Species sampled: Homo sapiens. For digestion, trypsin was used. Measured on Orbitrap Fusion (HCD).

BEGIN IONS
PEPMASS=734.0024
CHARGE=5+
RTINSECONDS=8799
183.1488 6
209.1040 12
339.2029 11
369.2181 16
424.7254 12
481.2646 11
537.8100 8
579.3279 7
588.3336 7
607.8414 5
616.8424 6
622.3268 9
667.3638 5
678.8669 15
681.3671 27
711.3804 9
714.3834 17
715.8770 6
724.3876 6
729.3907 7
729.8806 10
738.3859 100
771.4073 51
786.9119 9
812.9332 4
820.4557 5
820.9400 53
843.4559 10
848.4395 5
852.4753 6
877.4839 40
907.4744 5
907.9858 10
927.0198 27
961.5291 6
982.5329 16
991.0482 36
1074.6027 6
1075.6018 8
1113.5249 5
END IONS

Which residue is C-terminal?
R, arginine.

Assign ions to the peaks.
y3 at 369.2181 | y11^2 at 622.3268 | y12^2 at 678.8669 | y13^2 at 714.3834 | y14^2 at 771.4073 | y15^2 at 820.9400 | y16^2 at 877.4839 | y17^2 at 927.0198 | y18^2 at 991.0482 | b2 at 209.1040 | b6 at 711.3804 | b7 at 848.4395 | b7^2 at 424.7254 | b8 at 961.5291 | b8^2 at 481.2646 | b9 at 1074.6027 | b9^2 at 537.8100 | b10^2 at 588.3336 | b11^2 at 616.8424 | b12^2 at 681.3671 | b13^2 at 738.3859 | b14^2 at 786.9119 | b15^2 at 843.4559 | b16^2 at 907.4744 | y10-NH3 at 1113.5249 | y18-NH3^2 at 982.5329 | b10-H2O^2 at 579.3279 | b11-H2O^2 at 607.8414 | b13-H2O^2 at 729.3907 | b13-NH3^2 at 729.8806 | PLQ internal at 339.2029 | b9 iso1 at 1075.6018

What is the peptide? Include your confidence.
- HAFEIIHLLTGENPLQVLVNAIINSGPR[+6.0201]EDSTR[+6.0201] | confident

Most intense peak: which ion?
The m/z 738.3859 peak is b13^2, meaning the first 13 residues (HAFEIIHLLTGEN), charge 2+.

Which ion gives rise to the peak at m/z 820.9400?
m/z 820.9400 is identified as y15^2, representing the last 15 residues (VNAIINSGPREDSTR), charge 2+.